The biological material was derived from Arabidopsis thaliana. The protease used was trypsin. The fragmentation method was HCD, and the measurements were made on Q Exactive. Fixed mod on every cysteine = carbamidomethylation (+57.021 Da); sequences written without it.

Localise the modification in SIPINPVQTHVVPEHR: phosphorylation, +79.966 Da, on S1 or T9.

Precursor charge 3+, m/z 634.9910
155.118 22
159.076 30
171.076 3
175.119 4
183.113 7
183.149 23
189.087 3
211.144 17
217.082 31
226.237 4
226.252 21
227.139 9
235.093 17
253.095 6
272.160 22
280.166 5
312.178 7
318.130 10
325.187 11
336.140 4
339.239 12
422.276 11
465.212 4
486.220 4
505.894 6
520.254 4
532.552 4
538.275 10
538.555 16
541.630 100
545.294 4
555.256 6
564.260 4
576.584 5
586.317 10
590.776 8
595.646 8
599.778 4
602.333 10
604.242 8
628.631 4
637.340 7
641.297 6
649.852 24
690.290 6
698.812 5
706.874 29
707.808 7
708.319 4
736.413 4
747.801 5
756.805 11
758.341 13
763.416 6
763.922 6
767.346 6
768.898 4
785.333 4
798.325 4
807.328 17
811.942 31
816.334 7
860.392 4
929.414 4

Fits S1, not T9: y11^2+ at 649.852, y12^2+ at 706.874 and y14^2+ at 811.942. The modification resides on S1; written in full, S(+79.97)IPINPVQTHVVPEHR.

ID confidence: almost certain
Fragment annotation: 175.119 (y1), 312.178 (y2), 538.275 (y4), 637.340 (y5), 736.413 (y6), 649.852 (y11^2+), 706.874 (y12^2+), 763.416 (y13^2+), 811.942 (y14^2+), 541.630 (y14^3+), 183.113 (b2-H3PO4), 280.166 (b3-H3PO4), 253.095 (a2), 602.333 (precursor-H3PO4^3+), 325.187 (PIN internal), 763.922 (y13^2+ 13C)